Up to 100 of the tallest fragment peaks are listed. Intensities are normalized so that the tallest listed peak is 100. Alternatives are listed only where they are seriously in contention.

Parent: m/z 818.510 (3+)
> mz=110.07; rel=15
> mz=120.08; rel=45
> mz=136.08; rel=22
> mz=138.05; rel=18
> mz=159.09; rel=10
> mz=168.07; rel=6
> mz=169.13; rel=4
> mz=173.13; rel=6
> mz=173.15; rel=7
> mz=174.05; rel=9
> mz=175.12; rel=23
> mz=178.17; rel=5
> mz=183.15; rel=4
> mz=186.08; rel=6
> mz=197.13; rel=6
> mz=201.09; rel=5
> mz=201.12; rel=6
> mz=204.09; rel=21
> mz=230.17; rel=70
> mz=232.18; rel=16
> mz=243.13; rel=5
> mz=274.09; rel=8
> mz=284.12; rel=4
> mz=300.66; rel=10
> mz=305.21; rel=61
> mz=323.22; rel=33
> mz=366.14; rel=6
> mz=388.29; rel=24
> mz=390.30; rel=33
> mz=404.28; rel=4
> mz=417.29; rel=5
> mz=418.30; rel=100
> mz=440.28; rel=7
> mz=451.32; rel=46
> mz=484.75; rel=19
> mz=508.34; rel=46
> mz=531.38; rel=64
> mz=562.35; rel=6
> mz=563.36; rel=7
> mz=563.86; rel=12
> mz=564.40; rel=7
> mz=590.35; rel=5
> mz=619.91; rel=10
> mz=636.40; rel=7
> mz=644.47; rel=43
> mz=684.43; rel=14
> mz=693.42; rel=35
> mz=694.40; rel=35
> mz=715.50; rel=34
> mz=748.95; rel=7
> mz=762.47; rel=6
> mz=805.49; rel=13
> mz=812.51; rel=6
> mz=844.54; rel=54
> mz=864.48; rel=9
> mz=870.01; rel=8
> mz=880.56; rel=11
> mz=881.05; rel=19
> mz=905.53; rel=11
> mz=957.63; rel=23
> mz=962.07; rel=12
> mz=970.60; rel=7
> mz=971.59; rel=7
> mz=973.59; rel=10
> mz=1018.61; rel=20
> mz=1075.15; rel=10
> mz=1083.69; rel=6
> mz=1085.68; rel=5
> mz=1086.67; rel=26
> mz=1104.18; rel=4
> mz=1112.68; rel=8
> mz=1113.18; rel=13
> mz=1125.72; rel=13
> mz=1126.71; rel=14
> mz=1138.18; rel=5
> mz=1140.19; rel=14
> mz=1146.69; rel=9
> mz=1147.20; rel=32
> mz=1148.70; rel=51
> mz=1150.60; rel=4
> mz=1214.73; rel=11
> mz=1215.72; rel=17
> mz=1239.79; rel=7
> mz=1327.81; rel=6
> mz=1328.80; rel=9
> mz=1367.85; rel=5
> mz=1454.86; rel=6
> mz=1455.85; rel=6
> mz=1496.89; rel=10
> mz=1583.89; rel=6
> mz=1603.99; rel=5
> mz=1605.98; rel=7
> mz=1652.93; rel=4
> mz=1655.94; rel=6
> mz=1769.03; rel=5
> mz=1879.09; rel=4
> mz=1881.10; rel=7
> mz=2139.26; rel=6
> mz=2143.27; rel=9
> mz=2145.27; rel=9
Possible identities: {"(tmtpro)-ILLAELEQ(deam)LK(tmtpro)GQGK(tmtpro)": "good"}
Formula: C93[13C]21H196N20[15N]6O31
Calculated mass: 2452.5086 Da
Share of listed intensity explained: 49%
Neutral mass: 2452.508 Da
Peaks accounted for:
ion	m/z
y1	451.32
y2	508.34
y3	636.40
y4	693.42
y5	1125.72
y5 2+	563.36
y6 2+	619.91
y7	1367.85
y7 2+	684.43
y8	1496.89
y8 2+	748.95
y9 2+	805.49
y10 2+	870.01
y11 2+	905.53
y12 2+	962.07
y13 2+	1018.61
b1	418.30
b2	531.38
b3	644.47
b4	715.50
b5	844.54
b6	957.63
b7	1086.67
b8	1215.72
b9	1328.80
b10 2+	881.05
b12 2+	973.59
a1	390.30
prec-H2O 3+	812.51
int. AE	201.09
int. EL	243.13
cleaved tag	305.21

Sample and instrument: The analysed material came from Homo sapiens. Peptides were generated by digestion with trypsin. Acquisition: HCD on Orbitrap Exploris 480.